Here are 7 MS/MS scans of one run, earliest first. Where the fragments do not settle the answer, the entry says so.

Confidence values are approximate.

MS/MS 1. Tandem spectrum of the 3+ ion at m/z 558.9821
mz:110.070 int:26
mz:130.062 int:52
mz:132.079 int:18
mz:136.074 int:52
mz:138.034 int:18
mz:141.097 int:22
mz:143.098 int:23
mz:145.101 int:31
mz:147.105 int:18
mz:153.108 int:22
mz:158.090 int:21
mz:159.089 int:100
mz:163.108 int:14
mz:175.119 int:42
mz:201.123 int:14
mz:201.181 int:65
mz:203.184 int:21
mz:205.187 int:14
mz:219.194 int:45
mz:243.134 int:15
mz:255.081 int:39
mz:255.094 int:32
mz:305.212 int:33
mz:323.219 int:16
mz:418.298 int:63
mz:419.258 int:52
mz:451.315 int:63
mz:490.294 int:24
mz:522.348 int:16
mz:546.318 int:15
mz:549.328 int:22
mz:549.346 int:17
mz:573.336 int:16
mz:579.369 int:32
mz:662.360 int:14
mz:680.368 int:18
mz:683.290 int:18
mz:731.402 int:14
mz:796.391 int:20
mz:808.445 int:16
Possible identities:
1) (itraq8)-LMMQTWGAK(itraq8) via the M+1 peak 99%
Mods: an iTRAQ 8-plex tag on the N-terminus and an iTRAQ 8-plex tag on K9
Explained intensity: 32%
Ion assignments:
mz:110.070 int:26 [unassigned]
mz:130.062 int:52 [unassigned]
mz:132.079 int:18 [unassigned]
mz:136.074 int:52 [unassigned]
mz:138.034 int:18 [unassigned]
mz:141.097 int:22 [unassigned]
mz:143.098 int:23 [unassigned]
mz:145.101 int:31 [unassigned]
mz:147.105 int:18 [unassigned]
mz:153.108 int:22 [unassigned]
mz:158.090 int:21 [unassigned]
mz:159.089 int:100 [Imm-W]
mz:163.108 int:14 [unassigned]
mz:175.119 int:42 [unassigned]
mz:201.123 int:14 [unassigned]
mz:201.181 int:65 [unassigned]
mz:203.184 int:21 [unassigned]
mz:205.187 int:14 [unassigned]
mz:219.194 int:45 [unassigned]
mz:243.134 int:15 [unassigned]
mz:255.081 int:39 [unassigned]
mz:255.094 int:32 [unassigned]
mz:305.212 int:33 [tag ion]
mz:323.219 int:16 [unassigned]
mz:418.298 int:63 [b1]
mz:419.258 int:52 [unassigned]
mz:451.315 int:63 [y1]
mz:490.294 int:24 [unassigned]
mz:522.348 int:16 [y2]
mz:546.318 int:15 [unassigned]
mz:549.328 int:22 [unassigned]
mz:549.346 int:17 [b2]
mz:573.336 int:16 [unassigned]
mz:579.369 int:32 [y3]
mz:662.360 int:14 [b3-H2O]
mz:680.368 int:18 [b3]
mz:683.290 int:18 [unassigned]
mz:731.402 int:14 [unassigned]
mz:796.391 int:20 [unassigned]
mz:808.445 int:16 [b4]

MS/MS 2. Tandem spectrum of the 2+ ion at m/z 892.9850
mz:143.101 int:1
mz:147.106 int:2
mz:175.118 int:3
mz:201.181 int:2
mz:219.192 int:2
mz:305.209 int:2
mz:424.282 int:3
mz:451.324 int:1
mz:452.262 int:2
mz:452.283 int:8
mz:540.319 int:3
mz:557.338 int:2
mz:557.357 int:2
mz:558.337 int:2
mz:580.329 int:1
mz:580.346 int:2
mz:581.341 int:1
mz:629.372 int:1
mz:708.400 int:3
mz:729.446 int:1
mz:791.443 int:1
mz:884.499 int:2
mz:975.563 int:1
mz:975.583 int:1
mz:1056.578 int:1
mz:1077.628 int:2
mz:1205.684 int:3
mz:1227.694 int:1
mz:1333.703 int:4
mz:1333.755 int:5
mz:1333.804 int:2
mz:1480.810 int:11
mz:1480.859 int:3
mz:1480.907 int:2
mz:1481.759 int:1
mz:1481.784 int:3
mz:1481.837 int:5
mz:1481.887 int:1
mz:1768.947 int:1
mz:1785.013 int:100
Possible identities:
1) (itraq8)-FQQTFVTAPATLR via the M+1 peak 55%
2) (itraq8)-FQQ(deam)TFVTAPATLR 10%
Ion assignments for the leading candidate:
mz:143.101 int:1 [unassigned]
mz:147.106 int:2 [unassigned]
mz:175.118 int:3 [y1]
mz:201.181 int:2 [unassigned]
mz:219.192 int:2 [unassigned]
mz:305.209 int:2 [unassigned]
mz:424.282 int:3 [a1]
mz:451.324 int:1 [unassigned]
mz:452.262 int:2 [unassigned]
mz:452.283 int:8 [b1]
mz:540.319 int:3 [y5-NH3]
mz:557.338 int:2 [y5]
mz:557.357 int:2 [unassigned]
mz:558.337 int:2 [y5 isotope]
mz:580.329 int:1 [unassigned]
mz:580.346 int:2 [b2]
mz:581.341 int:1 [unassigned]
mz:629.372 int:1 [unassigned]
mz:708.400 int:3 [b3]
mz:729.446 int:1 [unassigned]
mz:791.443 int:1 [b4-H2O]
mz:884.499 int:2 [unassigned]
mz:975.563 int:1 [y9]
mz:975.583 int:1 [unassigned]
mz:1056.578 int:1 [unassigned]
mz:1077.628 int:2 [unassigned]
mz:1205.684 int:3 [unassigned]
mz:1227.694 int:1 [unassigned]
mz:1333.703 int:4 [unassigned]
mz:1333.755 int:5 [unassigned]
mz:1333.804 int:2 [unassigned]
mz:1480.810 int:11 [unassigned]
mz:1480.859 int:3 [unassigned]
mz:1480.907 int:2 [unassigned]
mz:1481.759 int:1 [unassigned]
mz:1481.784 int:3 [unassigned]
mz:1481.837 int:5 [unassigned]
mz:1481.887 int:1 [unassigned]
mz:1768.947 int:1 [unassigned]
mz:1785.013 int:100 [unassigned]

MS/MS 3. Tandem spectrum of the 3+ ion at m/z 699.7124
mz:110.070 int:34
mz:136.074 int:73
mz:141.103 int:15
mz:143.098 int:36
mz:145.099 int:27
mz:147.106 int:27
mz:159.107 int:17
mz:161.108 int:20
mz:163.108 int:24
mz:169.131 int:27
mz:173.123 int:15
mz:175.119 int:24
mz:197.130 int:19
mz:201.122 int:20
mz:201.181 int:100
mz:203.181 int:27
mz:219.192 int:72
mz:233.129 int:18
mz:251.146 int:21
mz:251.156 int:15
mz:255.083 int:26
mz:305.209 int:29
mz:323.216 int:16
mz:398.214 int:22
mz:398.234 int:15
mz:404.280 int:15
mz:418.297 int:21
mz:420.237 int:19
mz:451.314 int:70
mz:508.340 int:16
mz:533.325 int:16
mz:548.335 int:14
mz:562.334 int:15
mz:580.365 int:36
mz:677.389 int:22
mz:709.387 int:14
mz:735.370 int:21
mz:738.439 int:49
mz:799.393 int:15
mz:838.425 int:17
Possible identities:
1) IHFMLSSYAPVISAEK(itraq8) 35%
Ion assignments:
mz:110.070 int:34 [Imm-H]
mz:136.074 int:73 [Imm-Y]
mz:141.103 int:15 [unassigned]
mz:143.098 int:36 [unassigned]
mz:145.099 int:27 [unassigned]
mz:147.106 int:27 [unassigned]
mz:159.107 int:17 [unassigned]
mz:161.108 int:20 [unassigned]
mz:163.108 int:24 [unassigned]
mz:169.131 int:27 [unassigned]
mz:173.123 int:15 [unassigned]
mz:175.119 int:24 [unassigned]
mz:197.130 int:19 [unassigned]
mz:201.122 int:20 [unassigned]
mz:201.181 int:100 [unassigned]
mz:203.181 int:27 [unassigned]
mz:219.192 int:72 [unassigned]
mz:233.129 int:18 [unassigned]
mz:251.146 int:21 [b2]
mz:251.156 int:15 [unassigned]
mz:255.083 int:26 [unassigned]
mz:305.209 int:29 [tag ion]
mz:323.216 int:16 [unassigned]
mz:398.214 int:22 [b3]
mz:398.234 int:15 [unassigned]
mz:404.280 int:15 [unassigned]
mz:418.297 int:21 [unassigned]
mz:420.237 int:19 [unassigned]
mz:451.314 int:70 [y1]
mz:508.340 int:16 [unassigned]
mz:533.325 int:16 [unassigned]
mz:548.335 int:14 [unassigned]
mz:562.334 int:15 [unassigned]
mz:580.365 int:36 [y2]
mz:677.389 int:22 [unassigned]
mz:709.387 int:14 [unassigned]
mz:735.370 int:21 [unassigned]
mz:738.439 int:49 [y4]
mz:799.393 int:15 [unassigned]
mz:838.425 int:17 [unassigned]

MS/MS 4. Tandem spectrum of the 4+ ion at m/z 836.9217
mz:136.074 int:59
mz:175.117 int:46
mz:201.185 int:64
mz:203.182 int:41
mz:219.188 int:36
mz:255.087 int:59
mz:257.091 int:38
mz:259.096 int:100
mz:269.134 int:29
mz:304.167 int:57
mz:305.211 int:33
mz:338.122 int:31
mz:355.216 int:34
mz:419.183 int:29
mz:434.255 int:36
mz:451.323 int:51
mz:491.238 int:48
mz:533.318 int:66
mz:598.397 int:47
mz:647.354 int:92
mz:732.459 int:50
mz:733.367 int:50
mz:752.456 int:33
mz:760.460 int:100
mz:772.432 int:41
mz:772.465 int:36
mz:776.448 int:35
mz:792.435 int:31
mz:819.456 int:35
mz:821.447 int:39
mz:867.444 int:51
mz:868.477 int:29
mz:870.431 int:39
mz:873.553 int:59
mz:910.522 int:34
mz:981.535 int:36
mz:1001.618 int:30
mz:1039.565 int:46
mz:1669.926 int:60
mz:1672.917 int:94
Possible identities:
1) (itraq8)-EVNLIQGN(deam)GEAGSIEQVN(deam)FSEAGPFK(itraq8) 30%
2) (itraq8)-EVNLIQ(deam)GN(deam)GEAGSIEQVNFSEAGPFK(itraq8) 20%
3) (itraq8)-EVNLIQGN(deam)GEAGSIEQ(deam)VNFSEAGPFK(itraq8) 15%
4) (itraq8)-EVNLIQGNGEAGSIEQVN(deam)FSEAGPFK(itraq8) via the M+1 peak 10%
Ion assignments for the leading candidate:
mz:136.074 int:59 [unassigned]
mz:175.117 int:46 [unassigned]
mz:201.185 int:64 [unassigned]
mz:203.182 int:41 [unassigned]
mz:219.188 int:36 [unassigned]
mz:255.087 int:59 [unassigned]
mz:257.091 int:38 [unassigned]
mz:259.096 int:100 [unassigned]
mz:269.134 int:29 [unassigned]
mz:304.167 int:57 [unassigned]
mz:305.211 int:33 [tag ion]
mz:338.122 int:31 [unassigned]
mz:355.216 int:34 [unassigned]
mz:419.183 int:29 [unassigned]
mz:434.255 int:36 [b1]
mz:451.323 int:51 [y1]
mz:491.238 int:48 [unassigned]
mz:533.318 int:66 [b2]
mz:598.397 int:47 [y2]
mz:647.354 int:92 [b3]
mz:732.459 int:50 [unassigned]
mz:733.367 int:50 [unassigned]
mz:752.456 int:33 [y4]
mz:760.460 int:100 [b4]
mz:772.432 int:41 [unassigned]
mz:772.465 int:36 [unassigned]
mz:776.448 int:35 [unassigned]
mz:792.435 int:31 [unassigned]
mz:819.456 int:35 [unassigned]
mz:821.447 int:39 [unassigned]
mz:867.444 int:51 [unassigned]
mz:868.477 int:29 [unassigned]
mz:870.431 int:39 [unassigned]
mz:873.553 int:59 [unassigned]
mz:910.522 int:34 [unassigned]
mz:981.535 int:36 [unassigned]
mz:1001.618 int:30 [unassigned]
mz:1039.565 int:46 [y7]
mz:1669.926 int:60 [unassigned]
mz:1672.917 int:94 [unassigned]

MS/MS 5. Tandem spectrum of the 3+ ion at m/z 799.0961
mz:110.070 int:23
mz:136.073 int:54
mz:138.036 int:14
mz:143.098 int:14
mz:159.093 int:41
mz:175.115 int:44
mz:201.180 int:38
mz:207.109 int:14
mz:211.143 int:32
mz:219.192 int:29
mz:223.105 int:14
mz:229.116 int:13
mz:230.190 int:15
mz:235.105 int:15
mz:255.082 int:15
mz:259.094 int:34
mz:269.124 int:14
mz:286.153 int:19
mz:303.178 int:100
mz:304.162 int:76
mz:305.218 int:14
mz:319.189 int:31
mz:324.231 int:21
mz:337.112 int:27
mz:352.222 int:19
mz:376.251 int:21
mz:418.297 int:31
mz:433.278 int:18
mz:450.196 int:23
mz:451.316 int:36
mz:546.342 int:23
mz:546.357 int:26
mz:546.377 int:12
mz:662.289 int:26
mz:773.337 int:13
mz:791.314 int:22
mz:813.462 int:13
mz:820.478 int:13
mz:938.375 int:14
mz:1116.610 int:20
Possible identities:
1) (itraq8)-AGLPASSIDWLLLHQAN(deam)QR 45%
2) (itraq8)-AGLPASSIDWLLLHQANQR via the M+1 peak 5%
Ion assignments for the leading candidate:
mz:110.070 int:23 [Imm-H]
mz:136.073 int:54 [unassigned]
mz:138.036 int:14 [unassigned]
mz:143.098 int:14 [unassigned]
mz:159.093 int:41 [Imm-W]
mz:175.115 int:44 [unassigned]
mz:201.180 int:38 [unassigned]
mz:207.109 int:14 [unassigned]
mz:211.143 int:32 [unassigned]
mz:219.192 int:29 [unassigned]
mz:223.105 int:14 [unassigned]
mz:229.116 int:13 [unassigned]
mz:230.190 int:15 [unassigned]
mz:235.105 int:15 [unassigned]
mz:255.082 int:15 [unassigned]
mz:259.094 int:34 [unassigned]
mz:269.124 int:14 [unassigned]
mz:286.153 int:19 [y2-NH3]
mz:303.178 int:100 [y2]
mz:304.162 int:76 [unassigned]
mz:305.218 int:14 [unassigned]
mz:319.189 int:31 [unassigned]
mz:324.231 int:21 [unassigned]
mz:337.112 int:27 [unassigned]
mz:352.222 int:19 [unassigned]
mz:376.251 int:21 [b1]
mz:418.297 int:31 [unassigned]
mz:433.278 int:18 [b2]
mz:450.196 int:23 [unassigned]
mz:451.316 int:36 [unassigned]
mz:546.342 int:23 [unassigned]
mz:546.357 int:26 [b3]
mz:546.377 int:12 [unassigned]
mz:662.289 int:26 [unassigned]
mz:773.337 int:13 [unassigned]
mz:791.314 int:22 [unassigned]
mz:813.462 int:13 [unassigned]
mz:820.478 int:13 [unassigned]
mz:938.375 int:14 [unassigned]
mz:1116.610 int:20 [unassigned]

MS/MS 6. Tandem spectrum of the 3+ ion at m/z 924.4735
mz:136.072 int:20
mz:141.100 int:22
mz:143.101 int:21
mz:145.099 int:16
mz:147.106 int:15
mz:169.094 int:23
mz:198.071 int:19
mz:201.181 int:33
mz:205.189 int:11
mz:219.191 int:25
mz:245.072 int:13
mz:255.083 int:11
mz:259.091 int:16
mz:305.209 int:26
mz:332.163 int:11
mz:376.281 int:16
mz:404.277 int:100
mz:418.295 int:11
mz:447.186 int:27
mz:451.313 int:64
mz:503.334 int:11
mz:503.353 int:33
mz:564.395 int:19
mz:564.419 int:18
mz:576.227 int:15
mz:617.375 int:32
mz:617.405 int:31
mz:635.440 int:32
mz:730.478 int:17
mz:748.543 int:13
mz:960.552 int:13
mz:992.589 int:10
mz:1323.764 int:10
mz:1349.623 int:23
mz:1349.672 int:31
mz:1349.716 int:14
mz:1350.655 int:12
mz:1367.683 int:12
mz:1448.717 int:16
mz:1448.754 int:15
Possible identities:
1) (itraq8)-VVNIDDYED(-h2o)VPAYDELALK(itraq8) 25%
2) (itraq8)-VVNID(-h2o)DYEDVPAYDELALK(itraq8) 25%
3) (itraq8)-VVNIDD(-h2o)YEDVPAYDELALK(itraq8) 25%
4) (itraq8)-VVNIDDYE(-h2o)DVPAYDELALK(itraq8) 5%
Protein match: Cysteine proteinase (Ahy_A06g030910, A0A445CXS3)
Ion assignments for the leading candidate:
mz:136.072 int:20 [unassigned]
mz:141.100 int:22 [unassigned]
mz:143.101 int:21 [unassigned]
mz:145.099 int:16 [unassigned]
mz:147.106 int:15 [unassigned]
mz:169.094 int:23 [unassigned]
mz:198.071 int:19 [unassigned]
mz:201.181 int:33 [unassigned]
mz:205.189 int:11 [unassigned]
mz:219.191 int:25 [unassigned]
mz:245.072 int:13 [unassigned]
mz:255.083 int:11 [unassigned]
mz:259.091 int:16 [unassigned]
mz:305.209 int:26 [unassigned]
mz:332.163 int:11 [unassigned]
mz:376.281 int:16 [a1]
mz:404.277 int:100 [b1]
mz:418.295 int:11 [unassigned]
mz:447.186 int:27 [int PAYD]
mz:451.313 int:64 [y1]
mz:503.334 int:11 [unassigned]
mz:503.353 int:33 [b2]
mz:564.395 int:19 [y2]
mz:564.419 int:18 [unassigned]
mz:576.227 int:15 [int PAYDE]
mz:617.375 int:32 [unassigned]
mz:617.405 int:31 [unassigned]
mz:635.440 int:32 [y3]
mz:730.478 int:17 [b4]
mz:748.543 int:13 [unassigned]
mz:960.552 int:13 [unassigned]
mz:992.589 int:10 [y6]
mz:1323.764 int:10 [y9]
mz:1349.623 int:23 [unassigned]
mz:1349.672 int:31 [b9]
mz:1349.716 int:14 [unassigned]
mz:1350.655 int:12 [unassigned]
mz:1367.683 int:12 [unassigned]
mz:1448.717 int:16 [b10]
mz:1448.754 int:15 [unassigned]

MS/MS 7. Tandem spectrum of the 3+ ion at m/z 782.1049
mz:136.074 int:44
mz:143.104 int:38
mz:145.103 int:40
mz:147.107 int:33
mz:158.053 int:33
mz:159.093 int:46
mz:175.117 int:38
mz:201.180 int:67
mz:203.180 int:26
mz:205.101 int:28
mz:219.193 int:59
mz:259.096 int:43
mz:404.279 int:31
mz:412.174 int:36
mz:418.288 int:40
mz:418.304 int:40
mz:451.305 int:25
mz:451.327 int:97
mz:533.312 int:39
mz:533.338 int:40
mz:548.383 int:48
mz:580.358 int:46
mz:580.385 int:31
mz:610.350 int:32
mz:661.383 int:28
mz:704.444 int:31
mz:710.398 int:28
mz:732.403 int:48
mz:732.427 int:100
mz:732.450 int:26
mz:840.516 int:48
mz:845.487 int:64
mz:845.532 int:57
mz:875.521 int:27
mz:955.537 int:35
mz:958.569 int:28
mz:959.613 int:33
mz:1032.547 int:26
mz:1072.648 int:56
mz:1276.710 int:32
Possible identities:
1) (itraq8)-LN(deam)QALINFGLDFLEK(itraq8) 60%
2) (itraq8)-LNQ(deam)ALINFGLDFLEK(itraq8) 35%
Ion assignments for the leading candidate:
mz:136.074 int:44 [unassigned]
mz:143.104 int:38 [unassigned]
mz:145.103 int:40 [unassigned]
mz:147.107 int:33 [unassigned]
mz:158.053 int:33 [unassigned]
mz:159.093 int:46 [unassigned]
mz:175.117 int:38 [unassigned]
mz:201.180 int:67 [unassigned]
mz:203.180 int:26 [unassigned]
mz:205.101 int:28 [unassigned]
mz:219.193 int:59 [unassigned]
mz:259.096 int:43 [unassigned]
mz:404.279 int:31 [unassigned]
mz:412.174 int:36 [unassigned]
mz:418.288 int:40 [unassigned]
mz:418.304 int:40 [b1]
mz:451.305 int:25 [unassigned]
mz:451.327 int:97 [y1]
mz:533.312 int:39 [unassigned]
mz:533.338 int:40 [unassigned]
mz:548.383 int:48 [unassigned]
mz:580.358 int:46 [y2]
mz:580.385 int:31 [unassigned]
mz:610.350 int:32 [unassigned]
mz:661.383 int:28 [b3]
mz:704.444 int:31 [unassigned]
mz:710.398 int:28 [unassigned]
mz:732.403 int:48 [unassigned]
mz:732.427 int:100 [b4]
mz:732.450 int:26 [unassigned]
mz:840.516 int:48 [y4]
mz:845.487 int:64 [b5]
mz:845.532 int:57 [unassigned]
mz:875.521 int:27 [unassigned]
mz:955.537 int:35 [y5]
mz:958.569 int:28 [b6]
mz:959.613 int:33 [unassigned]
mz:1032.547 int:26 [unassigned]
mz:1072.648 int:56 [b7]
mz:1276.710 int:32 [b9]

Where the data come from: Organism of origin: Arachis hypogaea. Conditions of this sample: run type: fraction series; material: shell; extract: high-pH reversed-phase peptide fraction; itraq channels: mixed treatment conditions. Digestion was done with trypsin. Data were collected on TripleTOF 5600.